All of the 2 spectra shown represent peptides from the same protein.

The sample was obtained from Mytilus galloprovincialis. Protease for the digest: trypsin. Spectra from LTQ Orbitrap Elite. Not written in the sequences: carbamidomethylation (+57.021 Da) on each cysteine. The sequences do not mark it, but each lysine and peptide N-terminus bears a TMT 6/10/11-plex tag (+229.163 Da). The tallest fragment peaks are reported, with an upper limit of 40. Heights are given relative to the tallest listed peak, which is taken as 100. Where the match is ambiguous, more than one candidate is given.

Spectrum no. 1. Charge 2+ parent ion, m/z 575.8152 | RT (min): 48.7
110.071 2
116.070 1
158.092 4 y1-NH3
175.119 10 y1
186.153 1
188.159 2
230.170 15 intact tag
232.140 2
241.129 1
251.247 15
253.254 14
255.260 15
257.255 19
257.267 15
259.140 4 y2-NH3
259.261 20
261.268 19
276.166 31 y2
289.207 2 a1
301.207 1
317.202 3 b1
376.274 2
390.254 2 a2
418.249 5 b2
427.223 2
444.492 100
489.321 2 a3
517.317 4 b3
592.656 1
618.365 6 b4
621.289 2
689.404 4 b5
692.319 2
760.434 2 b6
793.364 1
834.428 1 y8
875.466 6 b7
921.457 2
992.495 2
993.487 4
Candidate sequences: {"STVTAADTR": "99%"}

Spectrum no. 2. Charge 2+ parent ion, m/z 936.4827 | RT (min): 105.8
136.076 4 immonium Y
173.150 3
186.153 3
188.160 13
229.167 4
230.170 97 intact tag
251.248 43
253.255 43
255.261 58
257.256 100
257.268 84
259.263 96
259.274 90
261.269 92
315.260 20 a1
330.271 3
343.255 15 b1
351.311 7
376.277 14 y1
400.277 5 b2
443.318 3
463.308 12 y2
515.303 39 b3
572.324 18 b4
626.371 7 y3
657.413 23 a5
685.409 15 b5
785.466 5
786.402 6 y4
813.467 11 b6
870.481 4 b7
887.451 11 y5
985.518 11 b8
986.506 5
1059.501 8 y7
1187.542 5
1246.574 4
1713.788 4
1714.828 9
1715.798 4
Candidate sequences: {"LGDGLQGDTCYSK": "99%"}

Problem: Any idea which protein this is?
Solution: Nuclear pore complex protein Nup210 (MGAL_10B008439, A0A8B6F7I0).